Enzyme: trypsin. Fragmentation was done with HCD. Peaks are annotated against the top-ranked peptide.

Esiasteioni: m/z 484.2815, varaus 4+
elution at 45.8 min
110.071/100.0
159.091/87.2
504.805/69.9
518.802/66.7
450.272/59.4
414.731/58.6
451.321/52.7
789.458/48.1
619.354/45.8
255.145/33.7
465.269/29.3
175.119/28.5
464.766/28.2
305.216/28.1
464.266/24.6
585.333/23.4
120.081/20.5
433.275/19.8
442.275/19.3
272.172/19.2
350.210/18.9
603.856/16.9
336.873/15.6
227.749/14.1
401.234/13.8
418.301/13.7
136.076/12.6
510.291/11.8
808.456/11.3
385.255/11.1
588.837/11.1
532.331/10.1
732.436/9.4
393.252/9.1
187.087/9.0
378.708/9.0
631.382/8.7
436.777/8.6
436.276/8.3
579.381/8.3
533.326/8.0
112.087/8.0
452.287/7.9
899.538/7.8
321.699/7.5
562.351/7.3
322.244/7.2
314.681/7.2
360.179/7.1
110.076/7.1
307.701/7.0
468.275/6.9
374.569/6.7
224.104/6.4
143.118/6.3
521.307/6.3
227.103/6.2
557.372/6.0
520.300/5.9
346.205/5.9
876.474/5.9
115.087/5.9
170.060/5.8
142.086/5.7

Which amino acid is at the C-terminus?
K = lysine.

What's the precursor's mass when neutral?
1933.097 Da [(m/z − 1.00728) × 4].

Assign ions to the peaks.
451.321 is y1, 579.381 is y2, 418.301 is b1, 321.699 is b3++, 350.210 is b4++, 414.731 is b5++, 464.266 is b6++, 585.333 is b8++, 562.351 is y2-NH3, 110.071 is immonium H, 159.091 is immonium W, 305.216 is intact tag, 464.766 is b6++ 13C, 465.269 is b6++ 13C2

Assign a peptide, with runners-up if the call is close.
[+304.2071]-ISHGEVLEWQK[+304.2071] (0.99)

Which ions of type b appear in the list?
b1, b3, b4, b5, b6 and b8.